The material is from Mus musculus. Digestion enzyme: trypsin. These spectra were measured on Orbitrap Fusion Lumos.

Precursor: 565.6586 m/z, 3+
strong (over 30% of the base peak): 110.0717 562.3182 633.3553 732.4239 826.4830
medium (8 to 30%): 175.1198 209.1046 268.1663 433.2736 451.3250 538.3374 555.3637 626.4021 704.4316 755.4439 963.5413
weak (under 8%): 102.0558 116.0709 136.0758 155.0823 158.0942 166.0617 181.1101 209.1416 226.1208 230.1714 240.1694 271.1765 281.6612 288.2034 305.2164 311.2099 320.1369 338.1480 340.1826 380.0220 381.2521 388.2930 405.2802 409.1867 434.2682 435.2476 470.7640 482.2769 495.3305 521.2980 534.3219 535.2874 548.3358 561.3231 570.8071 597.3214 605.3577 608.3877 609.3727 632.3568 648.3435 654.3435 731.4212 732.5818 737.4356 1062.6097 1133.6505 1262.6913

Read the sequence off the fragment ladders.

Precursor at m/z 565.6586 and 3+, hence neutral mass 1693.954 Da.

We read the y series from the C-terminus, starting from water plus a proton (19.018):
y1 175.1198: +156.1020 = R
y2 288.2034: +113.0836 = L/I
y(n) 555.3637: +267.1603 = a gap, not read here
y(n) 626.4021: +71.0384 = A
y(n) 755.4439: +129.0418 = E
y(n) 826.4830: +71.0391 = A
y(n) 963.5413: +137.0583 = H
y(n) 1062.6097: +99.0684 = V
y(n) 1133.6505: +71.0408 = A
y(n) 1262.6913: +129.0408 = E
Between the last y ion and the whole peptide (MH+): 432.27 = Q with the terminal +304.21

Starting from a proton (1.007), the b series reads from the N-terminus:
b1 433.2736: +432.2663 = Q with the terminal +304.21
b2 562.3182: +129.0446 = E
b3 633.3553: +71.0371 = A
b4 732.4239: +99.0686 = V

That gives [TMTpro]-QEAVHAEA[267.1603]LR; these steps do not settle the rest. Leu and Ile weigh the same, so both are written L.

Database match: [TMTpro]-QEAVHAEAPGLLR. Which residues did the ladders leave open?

267.1603 = PGL (calculated 267.158)
Total: 1693.944 Da calculated, 1693.954 Da from the precursor.

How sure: confident, 99%
Annotated peaks:
175.1198,y1+
288.2034,y2+
555.3637,y5+
626.4021,y6+
755.4439,y7+
826.4830,y8+
963.5413,y9+
482.2769,y9++
1062.6097,y10+
1133.6505,y11+
1262.6913,y12+
433.2736,b1+
562.3182,b2+
633.3553,b3+
732.4239,b4+
435.2476,b5++
470.7640,b6++
535.2874,b7++
570.8071,b8++
158.0942,y1-NH3+
271.1765,y2-NH3+
538.3374,y5-NH3+
609.3727,y6-NH3+
737.4356,y7-H2O+
405.2802,a1+
534.3219,a2+
605.3577,a3+
704.4316,a4+
155.0823,internal PG
181.1101,internal HA-CO
209.1046,internal HA
226.1208,internal APG
268.1663,internal PGL
320.1369,internal HAE-H2O
338.1480,internal HAE
381.2521,internal PGLL
409.1867,internal HAEA
102.0558,E immonium
110.0717,H immonium
305.2164,cleaved tag